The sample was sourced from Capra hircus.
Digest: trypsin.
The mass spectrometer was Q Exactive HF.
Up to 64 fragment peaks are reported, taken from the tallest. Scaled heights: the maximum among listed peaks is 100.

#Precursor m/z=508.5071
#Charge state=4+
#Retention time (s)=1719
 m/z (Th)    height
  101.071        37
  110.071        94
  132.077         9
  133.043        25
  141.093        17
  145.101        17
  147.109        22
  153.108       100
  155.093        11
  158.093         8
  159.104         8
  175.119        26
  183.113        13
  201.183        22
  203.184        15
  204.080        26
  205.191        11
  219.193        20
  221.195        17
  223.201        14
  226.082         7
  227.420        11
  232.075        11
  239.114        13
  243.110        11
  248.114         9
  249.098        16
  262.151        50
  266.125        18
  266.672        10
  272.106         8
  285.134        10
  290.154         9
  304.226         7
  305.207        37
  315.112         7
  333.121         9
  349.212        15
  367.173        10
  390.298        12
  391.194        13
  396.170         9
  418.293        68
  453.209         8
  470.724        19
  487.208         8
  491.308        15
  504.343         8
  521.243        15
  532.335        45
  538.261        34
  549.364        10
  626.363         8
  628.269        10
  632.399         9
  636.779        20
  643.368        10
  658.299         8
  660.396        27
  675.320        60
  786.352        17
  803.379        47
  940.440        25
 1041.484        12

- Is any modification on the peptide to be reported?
  Yes. To report: an iTRAQ 8-plex tag on the N-terminus and carbamidomethylation on C5.

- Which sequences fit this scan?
  [iTRAQ8plex]-LNQVC[Carbamidomethyl]ATHQHFESR
Confidence: confident

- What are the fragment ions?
  Imm-H (110.071), b1+ (418.293), y5+ (675.320), y2+ (262.151), y6+ (803.379), b2+ (532.335), Imm-Q (101.071), y4+ (538.261), b3+ (660.396), y1+ (175.119), internal C[Carbamidomethyl]A-CO (204.080), Imm-C(cam) (133.043), y7+ (940.440), y10++ (636.779), y7++ (470.724), internal HQ (266.125), y6-NH3+ (786.352), y8++ (521.243), y3+ (391.194), internal TH (239.114), a1+ (390.298), y8+ (1041.484), internal NQ (243.110), internal C[Carbamidomethyl]A (232.075), internal HF (285.134), b3-NH3+ (643.368), internal THQ (367.173), y10-NH3++ (628.269), internal C[Carbamidomethyl]AT (333.121), a3+ (632.399), y5-NH3+ (658.299), y1-NH3+ (158.093), a2+ (504.343), internal C[Carbamidomethyl]AT-H2O (315.112)